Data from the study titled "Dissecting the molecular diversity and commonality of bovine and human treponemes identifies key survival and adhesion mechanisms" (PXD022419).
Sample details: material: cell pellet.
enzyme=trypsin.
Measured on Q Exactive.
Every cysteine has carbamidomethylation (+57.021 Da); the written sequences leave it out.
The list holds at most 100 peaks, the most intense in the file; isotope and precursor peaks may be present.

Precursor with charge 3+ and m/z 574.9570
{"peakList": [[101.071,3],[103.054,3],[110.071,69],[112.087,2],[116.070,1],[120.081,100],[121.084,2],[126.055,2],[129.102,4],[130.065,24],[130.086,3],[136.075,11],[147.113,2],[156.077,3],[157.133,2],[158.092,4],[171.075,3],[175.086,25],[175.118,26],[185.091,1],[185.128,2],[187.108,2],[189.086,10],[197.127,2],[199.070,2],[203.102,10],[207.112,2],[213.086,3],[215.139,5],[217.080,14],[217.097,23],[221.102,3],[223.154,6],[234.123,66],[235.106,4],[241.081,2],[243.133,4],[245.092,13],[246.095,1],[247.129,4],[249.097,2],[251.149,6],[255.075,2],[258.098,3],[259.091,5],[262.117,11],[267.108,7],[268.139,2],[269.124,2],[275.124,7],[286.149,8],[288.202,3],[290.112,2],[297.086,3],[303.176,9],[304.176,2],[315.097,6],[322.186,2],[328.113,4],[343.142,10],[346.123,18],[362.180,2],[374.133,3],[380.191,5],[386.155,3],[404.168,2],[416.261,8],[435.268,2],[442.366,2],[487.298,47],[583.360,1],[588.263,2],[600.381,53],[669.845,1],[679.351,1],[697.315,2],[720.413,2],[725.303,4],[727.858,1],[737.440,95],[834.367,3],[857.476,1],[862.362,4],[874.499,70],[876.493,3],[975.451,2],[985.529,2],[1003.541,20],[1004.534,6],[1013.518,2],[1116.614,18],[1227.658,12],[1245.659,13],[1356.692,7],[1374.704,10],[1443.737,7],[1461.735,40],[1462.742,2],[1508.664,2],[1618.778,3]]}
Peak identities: 175.118 y1, 303.176 y2, 416.261 y3, 487.298 y4, 600.381 y5, 737.440 y6, 874.499 y7, 1003.541 y8, 1116.614 y9, 1245.659 y10, 1374.704 y11, 1461.735 y12, 262.117 b2, 158.092 y1-NH3, 286.149 y2-NH3, 583.360 y5-NH3, 720.413 y6-NH3, 857.476 y7-NH3, 985.529 y8-H2O, 1227.658 y10-H2O, 1356.692 y11-H2O, 1443.737 y12-H2O, 245.092 b2-NH3, 234.123 a2, 157.133 int(IA-CO), 185.128 int(IA), 189.086 int(SE-CO), 199.070 int(SE-H2O), 207.112 int(FS-CO), 215.139 int(EL-CO), 217.080 int(SE), 217.097 int(FS-H2O), 223.154 int(HI-CO), 235.106 int(FS), 241.081 int(EE-H2O), 243.133 int(EL), 247.129 int(HH-CO), 249.097 int(EH-H2O), 251.149 int(HI), 259.091 int(EE), 267.108 int(EH), 275.124 int(HH), 322.186 int(HIA), 328.113 int(SEE-H2O), 346.123 int(SEE), 362.180 int(LEH-H2O), 380.191 int(LEH), 386.155 int(EHH-H2O), 404.168 int(EHH), 435.268 int(HIAI), 101.071 imm(Q), 110.071 imm(H), 112.087 imm(R-NH3), 120.081 imm(F), 121.084 imm(F)+i, 246.095 b2-NH3+i, 304.176 y2+i, 1462.742 y12+i
Leading candidate: NFSEELEHHIAIQR
Assignment confidence: very high
Modifications: none
Formula: C75H115N23O24
Precursor mass error: +0.4 ppm
Share of listed intensity explained: 83%
Bonds covered: 12 of 13
Observed mass: 1721.849 Da